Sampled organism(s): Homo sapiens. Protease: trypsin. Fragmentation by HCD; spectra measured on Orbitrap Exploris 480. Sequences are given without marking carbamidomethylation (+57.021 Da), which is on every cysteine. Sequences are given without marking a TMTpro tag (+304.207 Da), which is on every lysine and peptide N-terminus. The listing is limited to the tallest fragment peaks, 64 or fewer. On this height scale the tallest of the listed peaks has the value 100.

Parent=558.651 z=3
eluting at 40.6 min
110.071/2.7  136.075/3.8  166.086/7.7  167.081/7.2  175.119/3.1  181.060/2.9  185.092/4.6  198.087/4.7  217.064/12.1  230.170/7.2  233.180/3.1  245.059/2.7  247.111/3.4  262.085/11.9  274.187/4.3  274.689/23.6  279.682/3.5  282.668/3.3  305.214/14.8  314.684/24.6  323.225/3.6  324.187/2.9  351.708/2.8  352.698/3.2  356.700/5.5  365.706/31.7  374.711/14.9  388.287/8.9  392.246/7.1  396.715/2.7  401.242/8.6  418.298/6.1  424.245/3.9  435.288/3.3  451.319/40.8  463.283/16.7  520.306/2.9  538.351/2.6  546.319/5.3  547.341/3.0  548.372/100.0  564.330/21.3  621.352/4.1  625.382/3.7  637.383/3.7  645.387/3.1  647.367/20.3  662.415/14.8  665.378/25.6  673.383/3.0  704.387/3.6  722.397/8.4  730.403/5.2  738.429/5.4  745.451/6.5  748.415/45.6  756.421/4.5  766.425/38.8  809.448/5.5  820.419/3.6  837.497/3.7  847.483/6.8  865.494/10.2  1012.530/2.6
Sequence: SATTTVM(ox)NPK
Conf.: 99%
Intensity explained: 65%
Cleavages seen: 9 of 9
Source protein: Integrin beta-2 (ITGB2, P05107)
Species: Homo sapiens
Measured neutral mass: 1672.931 Da
Labelled peaks:
548.372: y2
748.415: b5-18
451.319: y1
766.425: b5
665.378: b4
274.689: y2^2+
564.330: b3
647.367: b4-18
463.283: b2
305.214: intact tag
662.415: y3
262.085: int. M(ox)N
865.494: b6
392.246: b1
847.483: b6-18
745.451: y4-64
809.448: y4
738.429: a5
546.319: b3-18
637.383: a4
837.497: a6
247.111: int. VM(ox)
435.288: a2
645.387: y3-17
396.715: y4-17^2+
1012.530: b7